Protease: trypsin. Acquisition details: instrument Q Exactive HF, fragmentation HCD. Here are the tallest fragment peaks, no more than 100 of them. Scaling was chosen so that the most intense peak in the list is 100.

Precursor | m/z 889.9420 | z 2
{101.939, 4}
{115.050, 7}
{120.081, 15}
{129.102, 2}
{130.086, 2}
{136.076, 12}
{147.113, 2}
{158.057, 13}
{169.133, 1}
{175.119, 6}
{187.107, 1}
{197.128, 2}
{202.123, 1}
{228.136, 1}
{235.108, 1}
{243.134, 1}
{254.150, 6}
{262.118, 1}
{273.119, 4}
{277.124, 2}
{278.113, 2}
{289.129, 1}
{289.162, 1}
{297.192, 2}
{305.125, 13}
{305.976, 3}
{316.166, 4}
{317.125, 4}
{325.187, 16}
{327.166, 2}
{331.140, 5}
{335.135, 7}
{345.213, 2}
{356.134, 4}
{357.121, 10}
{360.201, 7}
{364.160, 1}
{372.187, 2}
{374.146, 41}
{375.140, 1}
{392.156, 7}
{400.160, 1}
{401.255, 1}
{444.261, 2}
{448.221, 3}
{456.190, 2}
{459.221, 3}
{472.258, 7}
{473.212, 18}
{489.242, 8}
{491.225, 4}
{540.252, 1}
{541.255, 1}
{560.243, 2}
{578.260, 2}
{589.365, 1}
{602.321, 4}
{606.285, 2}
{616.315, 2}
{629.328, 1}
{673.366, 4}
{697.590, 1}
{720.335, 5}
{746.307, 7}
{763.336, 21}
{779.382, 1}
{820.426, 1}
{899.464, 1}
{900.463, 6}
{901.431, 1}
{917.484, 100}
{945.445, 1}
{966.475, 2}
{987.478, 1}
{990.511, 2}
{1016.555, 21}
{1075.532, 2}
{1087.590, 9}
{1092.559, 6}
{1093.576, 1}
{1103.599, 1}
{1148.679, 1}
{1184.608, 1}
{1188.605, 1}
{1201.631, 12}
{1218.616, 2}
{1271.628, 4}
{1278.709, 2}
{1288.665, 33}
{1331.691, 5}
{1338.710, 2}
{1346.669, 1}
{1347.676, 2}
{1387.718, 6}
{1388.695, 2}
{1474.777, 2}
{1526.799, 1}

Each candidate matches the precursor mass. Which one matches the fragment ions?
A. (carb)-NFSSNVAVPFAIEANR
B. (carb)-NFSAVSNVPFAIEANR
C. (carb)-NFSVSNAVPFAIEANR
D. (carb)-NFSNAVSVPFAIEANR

C: (carb)-NFSVSNAVPFAIEANR. Totals of matched b and y ions: 16 for A, 15 for B, 20 for C and 16 for D.

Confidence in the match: very likely
Ions assigned:
- imm(F), 120.081
- b1, 158.057
- int. VP-CO, 169.133
- y1, 175.119
- int. SV, 187.107
- int. VP, 197.128
- int. FS, 235.108
- int. IE, 243.134
- int. SNA, 273.119
- a2, 277.124
- y2, 289.162
- b2, 305.125
- int. PFA, 316.166
- y3, 360.201
- a3, 364.160
- int. VSNA, 372.187
- b3-H2O, 374.146
- b3, 392.156
- b4-H2O, 473.212
- y4, 489.242
- b4, 491.225
- b5-H2O, 560.243
- b5, 578.260
- y5, 602.321
- int. PFAIEA, 629.328
- y6, 673.366
- b7-NH3, 746.307
- b7, 763.336
- y7, 820.426
- y8-H2O, 899.464
- y8-NH3, 900.463
- y8, 917.484
- y9, 1016.555
- y10, 1087.590
- y11-NH3, 1184.608
- y11, 1201.631
- y12-NH3, 1271.628
- y12, 1288.665
- y13, 1387.718
- y14, 1474.777